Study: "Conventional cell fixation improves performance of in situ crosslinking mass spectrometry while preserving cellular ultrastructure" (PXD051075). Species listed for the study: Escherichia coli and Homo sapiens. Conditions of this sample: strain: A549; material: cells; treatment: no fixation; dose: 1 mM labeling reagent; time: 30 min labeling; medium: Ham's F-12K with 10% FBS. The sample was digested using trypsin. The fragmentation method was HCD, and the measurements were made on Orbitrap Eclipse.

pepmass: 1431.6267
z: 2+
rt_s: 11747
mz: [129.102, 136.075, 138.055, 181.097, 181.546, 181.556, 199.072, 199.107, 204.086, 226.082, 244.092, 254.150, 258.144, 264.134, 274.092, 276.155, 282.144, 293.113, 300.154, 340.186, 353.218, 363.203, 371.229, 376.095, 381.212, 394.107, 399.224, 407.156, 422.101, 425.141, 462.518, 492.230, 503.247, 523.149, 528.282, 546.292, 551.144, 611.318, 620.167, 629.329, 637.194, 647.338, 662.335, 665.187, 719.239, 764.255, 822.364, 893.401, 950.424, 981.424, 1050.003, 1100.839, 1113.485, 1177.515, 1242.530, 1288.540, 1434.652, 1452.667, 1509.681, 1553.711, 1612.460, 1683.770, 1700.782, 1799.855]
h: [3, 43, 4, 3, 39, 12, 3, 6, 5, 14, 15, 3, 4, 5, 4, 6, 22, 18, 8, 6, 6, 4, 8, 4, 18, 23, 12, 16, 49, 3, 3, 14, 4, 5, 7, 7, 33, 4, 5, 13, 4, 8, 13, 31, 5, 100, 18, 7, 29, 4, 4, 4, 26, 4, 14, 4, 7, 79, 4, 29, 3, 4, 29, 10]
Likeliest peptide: C[Pyro-carbamidomethyl]DYENVPTTVFTPLEYGAC[Carbamidomethyl]GLSEEK
Probability: 0.70
Close rivals: nothing close
Explained peaks: {"y2 +EK": 276.155, "y4 +SE": 492.230, "y6 +GL": 662.335, "y7 +C[Carbamidomethyl]": 822.364, "y8 +A": 893.401, "y9 +G": 950.424, "y10 +Y": 1113.485, "y11 +E": 1242.530, "y13 +PL": 1452.667, "y14 +T": 1553.711, "y15 +F": 1700.782, "y16 +V": 1799.855, "y19 2+ +PTT": 1050.003, "b3 +C[Pyro-carbamidomethyl]DY": 422.101, "b4 +E": 551.144, "b5 +N": 665.187, "b6 +V": 764.255, "y1-H2O": 129.102, "y2-H2O": 258.144, "y13-H2O": 1434.652, "y15-NH3": 1683.770, "a3": 394.107, "a4": 523.149, "a5": 637.194, "int PT-H2O": 181.097, "int PT": 199.107, "int EN-H2O": 226.082, "int EN": 244.092, "int PTT-H2O": 282.144, "int YE": 293.113, "int PTT": 300.154, "int PLE": 340.186, "int VPTT": 399.224, "int YEN": 407.156, "int PLEY": 503.247, "int PTTVF": 546.292, "int PTTVFT": 647.338, "imm Y": 136.075}